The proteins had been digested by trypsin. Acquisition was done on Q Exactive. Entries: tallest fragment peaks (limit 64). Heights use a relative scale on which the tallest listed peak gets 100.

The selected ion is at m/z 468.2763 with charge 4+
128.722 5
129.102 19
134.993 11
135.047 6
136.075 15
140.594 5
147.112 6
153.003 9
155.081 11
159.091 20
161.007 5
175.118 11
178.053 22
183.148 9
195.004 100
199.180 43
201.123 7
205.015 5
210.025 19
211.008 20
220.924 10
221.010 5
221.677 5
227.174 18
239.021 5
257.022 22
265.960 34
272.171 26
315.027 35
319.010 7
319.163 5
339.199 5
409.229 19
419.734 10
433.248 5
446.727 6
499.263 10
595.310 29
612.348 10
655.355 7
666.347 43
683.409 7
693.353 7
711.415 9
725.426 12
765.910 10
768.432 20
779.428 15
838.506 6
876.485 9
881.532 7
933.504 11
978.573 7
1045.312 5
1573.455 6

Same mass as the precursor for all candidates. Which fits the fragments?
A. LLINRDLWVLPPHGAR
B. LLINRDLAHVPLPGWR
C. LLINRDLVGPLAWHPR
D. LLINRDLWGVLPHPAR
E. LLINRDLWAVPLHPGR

Candidate C.

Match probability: 0.99
Annotated peaks:
m/z 159.091: imm(W)
m/z 175.118: y1
m/z 199.180: a2
m/z 227.174: b2
m/z 272.171: y2
m/z 339.199: GPLA internal
m/z 409.229: y3
m/z 499.263: INRD internal
m/z 595.310: y4
m/z 666.347: y5
m/z 725.426: b6
m/z 765.910: y13(2+)
m/z 779.428: y6
m/z 838.506: b7
m/z 876.485: y7
m/z 933.504: y8